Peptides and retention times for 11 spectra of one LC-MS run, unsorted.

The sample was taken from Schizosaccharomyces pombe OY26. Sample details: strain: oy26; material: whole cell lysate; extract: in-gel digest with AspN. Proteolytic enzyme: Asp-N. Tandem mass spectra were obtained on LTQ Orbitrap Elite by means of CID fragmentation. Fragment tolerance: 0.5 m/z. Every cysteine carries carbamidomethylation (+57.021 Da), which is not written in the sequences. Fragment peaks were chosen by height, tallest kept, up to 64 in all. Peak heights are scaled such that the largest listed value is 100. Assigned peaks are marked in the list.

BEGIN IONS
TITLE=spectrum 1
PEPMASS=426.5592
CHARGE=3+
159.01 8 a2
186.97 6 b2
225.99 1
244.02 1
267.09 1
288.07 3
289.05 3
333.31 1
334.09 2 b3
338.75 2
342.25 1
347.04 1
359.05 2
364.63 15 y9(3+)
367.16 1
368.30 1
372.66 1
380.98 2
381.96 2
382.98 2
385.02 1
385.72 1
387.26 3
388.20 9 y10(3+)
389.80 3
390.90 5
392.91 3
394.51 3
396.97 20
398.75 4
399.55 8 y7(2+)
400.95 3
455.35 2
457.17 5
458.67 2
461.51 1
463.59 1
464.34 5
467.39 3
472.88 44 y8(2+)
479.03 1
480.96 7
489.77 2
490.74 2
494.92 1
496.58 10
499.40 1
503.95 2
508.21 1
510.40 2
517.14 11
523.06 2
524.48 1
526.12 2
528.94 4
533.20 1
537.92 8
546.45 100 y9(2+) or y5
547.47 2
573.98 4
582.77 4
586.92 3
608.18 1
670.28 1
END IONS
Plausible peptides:
#1 DAFFNHSKAKL (99%)
Recorded at 52.7 min

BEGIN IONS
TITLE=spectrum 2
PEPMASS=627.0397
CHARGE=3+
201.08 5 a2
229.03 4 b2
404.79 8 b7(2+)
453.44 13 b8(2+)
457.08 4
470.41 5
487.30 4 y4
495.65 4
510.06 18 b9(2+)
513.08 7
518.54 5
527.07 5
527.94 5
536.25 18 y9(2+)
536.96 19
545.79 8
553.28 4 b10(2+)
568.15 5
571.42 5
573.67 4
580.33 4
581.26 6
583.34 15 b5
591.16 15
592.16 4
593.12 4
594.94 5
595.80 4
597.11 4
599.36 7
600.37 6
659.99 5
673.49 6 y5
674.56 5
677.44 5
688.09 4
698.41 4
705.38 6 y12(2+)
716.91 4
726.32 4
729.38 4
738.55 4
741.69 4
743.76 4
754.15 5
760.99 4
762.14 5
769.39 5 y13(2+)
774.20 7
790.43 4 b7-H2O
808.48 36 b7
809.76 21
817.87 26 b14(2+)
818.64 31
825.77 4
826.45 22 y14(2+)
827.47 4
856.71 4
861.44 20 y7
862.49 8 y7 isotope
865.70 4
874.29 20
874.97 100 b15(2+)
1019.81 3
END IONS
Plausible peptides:
#1 DILKLPQPISTWNKLL (99%)
Recorded at 111.7 min

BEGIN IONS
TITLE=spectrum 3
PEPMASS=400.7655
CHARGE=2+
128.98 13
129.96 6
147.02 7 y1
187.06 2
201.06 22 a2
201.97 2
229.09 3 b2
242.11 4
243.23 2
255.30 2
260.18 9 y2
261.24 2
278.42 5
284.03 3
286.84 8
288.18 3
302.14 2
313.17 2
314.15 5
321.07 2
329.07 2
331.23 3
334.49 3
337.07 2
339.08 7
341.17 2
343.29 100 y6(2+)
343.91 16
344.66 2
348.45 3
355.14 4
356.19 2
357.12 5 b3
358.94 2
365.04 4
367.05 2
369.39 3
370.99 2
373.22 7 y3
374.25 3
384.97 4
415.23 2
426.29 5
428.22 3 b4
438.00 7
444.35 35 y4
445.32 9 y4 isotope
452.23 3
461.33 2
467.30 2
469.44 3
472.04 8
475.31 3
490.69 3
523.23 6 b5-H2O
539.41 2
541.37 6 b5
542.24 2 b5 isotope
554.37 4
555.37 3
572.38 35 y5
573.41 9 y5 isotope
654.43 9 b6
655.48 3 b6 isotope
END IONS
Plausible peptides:
#1 DLKALLK (99%)
Recorded at 64.9 min

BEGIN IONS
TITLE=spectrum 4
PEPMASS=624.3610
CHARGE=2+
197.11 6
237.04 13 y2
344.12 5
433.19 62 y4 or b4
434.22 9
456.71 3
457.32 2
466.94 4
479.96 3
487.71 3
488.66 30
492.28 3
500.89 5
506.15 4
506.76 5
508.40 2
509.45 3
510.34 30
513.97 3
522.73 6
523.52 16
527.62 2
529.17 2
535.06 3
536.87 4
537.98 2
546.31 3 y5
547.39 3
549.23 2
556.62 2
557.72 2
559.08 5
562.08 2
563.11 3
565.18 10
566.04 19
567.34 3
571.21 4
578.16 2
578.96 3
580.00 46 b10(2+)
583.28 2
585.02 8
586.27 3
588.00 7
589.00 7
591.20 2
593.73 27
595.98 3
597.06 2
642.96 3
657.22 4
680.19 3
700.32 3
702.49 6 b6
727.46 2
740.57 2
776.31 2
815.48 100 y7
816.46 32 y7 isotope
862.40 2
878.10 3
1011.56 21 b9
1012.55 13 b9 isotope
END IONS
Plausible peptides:
#1 DGFLRLLPVFA (99%)
Recorded at 127.5 min

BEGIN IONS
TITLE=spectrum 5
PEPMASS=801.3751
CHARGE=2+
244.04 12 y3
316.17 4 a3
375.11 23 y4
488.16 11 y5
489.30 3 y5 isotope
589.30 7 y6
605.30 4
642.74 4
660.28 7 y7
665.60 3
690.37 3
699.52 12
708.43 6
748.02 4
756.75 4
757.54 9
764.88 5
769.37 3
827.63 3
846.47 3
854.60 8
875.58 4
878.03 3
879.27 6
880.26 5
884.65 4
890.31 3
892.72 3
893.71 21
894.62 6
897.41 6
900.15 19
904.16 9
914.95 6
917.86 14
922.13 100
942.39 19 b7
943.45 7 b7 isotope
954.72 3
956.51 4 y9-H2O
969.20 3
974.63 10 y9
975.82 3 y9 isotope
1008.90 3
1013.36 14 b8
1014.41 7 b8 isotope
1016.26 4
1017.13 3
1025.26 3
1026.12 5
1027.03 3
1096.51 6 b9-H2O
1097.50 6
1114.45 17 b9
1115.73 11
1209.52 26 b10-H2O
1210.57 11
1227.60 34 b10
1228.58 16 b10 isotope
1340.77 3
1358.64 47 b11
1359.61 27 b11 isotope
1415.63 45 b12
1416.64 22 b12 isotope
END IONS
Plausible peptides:
#1 DDLFHWQATIMGPA (99%)
Recorded at 115.5 min

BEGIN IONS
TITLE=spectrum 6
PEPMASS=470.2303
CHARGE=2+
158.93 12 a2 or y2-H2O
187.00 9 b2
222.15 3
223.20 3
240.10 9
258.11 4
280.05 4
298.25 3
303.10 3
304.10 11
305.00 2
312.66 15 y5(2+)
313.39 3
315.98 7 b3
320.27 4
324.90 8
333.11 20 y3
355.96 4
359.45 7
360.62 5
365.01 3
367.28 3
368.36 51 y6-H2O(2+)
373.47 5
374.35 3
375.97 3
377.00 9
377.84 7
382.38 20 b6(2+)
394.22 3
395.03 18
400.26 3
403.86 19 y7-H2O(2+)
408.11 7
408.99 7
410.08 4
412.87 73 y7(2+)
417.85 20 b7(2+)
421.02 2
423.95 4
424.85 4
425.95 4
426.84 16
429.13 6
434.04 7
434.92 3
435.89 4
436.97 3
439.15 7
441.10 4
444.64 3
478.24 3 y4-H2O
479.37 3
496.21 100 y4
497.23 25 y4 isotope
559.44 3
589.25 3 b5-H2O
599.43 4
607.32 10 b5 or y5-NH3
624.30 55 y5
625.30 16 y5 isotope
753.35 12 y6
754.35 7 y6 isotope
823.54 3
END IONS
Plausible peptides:
#1 DAEKYRAS (99%)
Recorded at 27.4 min

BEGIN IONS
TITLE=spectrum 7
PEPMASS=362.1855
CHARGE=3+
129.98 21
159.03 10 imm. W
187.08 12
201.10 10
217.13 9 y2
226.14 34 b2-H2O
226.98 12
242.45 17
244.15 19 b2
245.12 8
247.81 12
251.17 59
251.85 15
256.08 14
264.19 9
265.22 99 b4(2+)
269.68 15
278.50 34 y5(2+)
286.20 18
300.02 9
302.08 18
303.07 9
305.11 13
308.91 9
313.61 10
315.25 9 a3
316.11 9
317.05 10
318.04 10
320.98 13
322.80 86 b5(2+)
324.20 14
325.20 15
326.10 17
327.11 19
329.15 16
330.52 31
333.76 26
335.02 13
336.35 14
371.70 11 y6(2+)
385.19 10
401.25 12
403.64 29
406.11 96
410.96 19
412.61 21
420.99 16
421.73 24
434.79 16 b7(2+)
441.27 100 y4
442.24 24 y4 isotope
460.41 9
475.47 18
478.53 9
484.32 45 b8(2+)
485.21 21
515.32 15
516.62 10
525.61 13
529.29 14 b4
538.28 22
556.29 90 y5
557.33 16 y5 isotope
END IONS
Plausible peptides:
#1 DKVWDSHVV (99%)
Recorded at 59.8 min

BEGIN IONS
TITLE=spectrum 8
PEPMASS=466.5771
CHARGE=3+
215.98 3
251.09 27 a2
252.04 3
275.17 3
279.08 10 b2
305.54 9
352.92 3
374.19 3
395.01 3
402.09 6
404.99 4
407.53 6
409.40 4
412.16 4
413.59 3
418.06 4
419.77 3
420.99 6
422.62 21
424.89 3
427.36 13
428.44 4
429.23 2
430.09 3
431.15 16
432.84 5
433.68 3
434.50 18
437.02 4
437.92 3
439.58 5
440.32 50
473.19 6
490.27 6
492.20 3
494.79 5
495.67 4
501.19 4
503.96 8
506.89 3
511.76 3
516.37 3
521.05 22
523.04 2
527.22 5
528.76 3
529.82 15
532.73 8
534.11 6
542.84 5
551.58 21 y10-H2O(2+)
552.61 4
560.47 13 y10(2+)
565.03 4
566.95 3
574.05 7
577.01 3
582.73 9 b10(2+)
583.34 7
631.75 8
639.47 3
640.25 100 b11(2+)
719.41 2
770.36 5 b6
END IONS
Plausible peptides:
#1 DYIKLHHVGTNT (99%)
Recorded at 48.8 min

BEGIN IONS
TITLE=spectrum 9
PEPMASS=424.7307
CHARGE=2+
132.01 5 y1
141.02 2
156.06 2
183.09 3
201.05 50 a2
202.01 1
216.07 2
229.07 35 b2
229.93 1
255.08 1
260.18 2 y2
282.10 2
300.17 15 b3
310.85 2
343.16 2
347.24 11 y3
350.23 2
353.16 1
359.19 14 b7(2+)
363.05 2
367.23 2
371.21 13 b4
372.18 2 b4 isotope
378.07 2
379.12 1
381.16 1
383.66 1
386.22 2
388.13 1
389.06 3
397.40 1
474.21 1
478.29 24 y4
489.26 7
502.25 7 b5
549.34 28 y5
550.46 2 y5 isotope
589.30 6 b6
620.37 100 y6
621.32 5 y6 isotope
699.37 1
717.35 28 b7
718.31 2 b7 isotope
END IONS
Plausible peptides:
#1 DIAAMSKL (99%)
Recorded at 73.2 min

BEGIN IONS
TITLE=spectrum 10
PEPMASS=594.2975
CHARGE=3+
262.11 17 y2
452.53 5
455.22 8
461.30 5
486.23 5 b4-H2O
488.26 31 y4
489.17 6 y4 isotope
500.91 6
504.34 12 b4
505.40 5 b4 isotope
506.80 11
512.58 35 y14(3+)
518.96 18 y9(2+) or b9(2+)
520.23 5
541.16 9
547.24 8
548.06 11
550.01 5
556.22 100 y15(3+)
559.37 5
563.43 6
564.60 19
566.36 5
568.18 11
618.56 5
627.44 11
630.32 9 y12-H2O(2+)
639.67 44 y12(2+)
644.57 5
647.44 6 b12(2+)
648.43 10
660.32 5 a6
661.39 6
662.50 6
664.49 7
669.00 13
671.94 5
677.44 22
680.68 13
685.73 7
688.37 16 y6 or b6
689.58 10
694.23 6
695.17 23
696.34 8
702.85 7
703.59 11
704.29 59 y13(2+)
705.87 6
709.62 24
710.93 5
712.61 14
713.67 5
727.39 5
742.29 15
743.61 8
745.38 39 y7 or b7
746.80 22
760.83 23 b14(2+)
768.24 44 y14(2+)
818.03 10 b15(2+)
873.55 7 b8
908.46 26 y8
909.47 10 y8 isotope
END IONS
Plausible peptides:
#1 DMKELAGKYGSLPEDK (99%)
Recorded at 65.4 min

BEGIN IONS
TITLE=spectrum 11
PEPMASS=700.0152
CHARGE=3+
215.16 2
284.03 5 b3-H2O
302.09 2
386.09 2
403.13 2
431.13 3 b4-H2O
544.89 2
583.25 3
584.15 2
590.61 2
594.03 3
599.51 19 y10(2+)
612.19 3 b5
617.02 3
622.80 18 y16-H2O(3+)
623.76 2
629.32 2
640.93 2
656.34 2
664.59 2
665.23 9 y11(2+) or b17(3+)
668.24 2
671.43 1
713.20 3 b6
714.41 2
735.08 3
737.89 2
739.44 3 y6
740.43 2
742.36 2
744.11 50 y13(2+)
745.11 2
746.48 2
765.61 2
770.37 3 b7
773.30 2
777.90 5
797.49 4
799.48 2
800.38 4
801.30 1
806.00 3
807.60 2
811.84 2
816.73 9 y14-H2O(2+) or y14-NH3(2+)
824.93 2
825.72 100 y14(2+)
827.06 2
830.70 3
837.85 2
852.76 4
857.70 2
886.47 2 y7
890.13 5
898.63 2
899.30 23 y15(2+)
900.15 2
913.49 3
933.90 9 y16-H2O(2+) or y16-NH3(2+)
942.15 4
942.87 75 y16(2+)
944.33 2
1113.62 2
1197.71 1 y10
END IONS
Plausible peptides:
#1 DVSFYTGMPTLFSVKRYS (99%)
Recorded at 102.7 min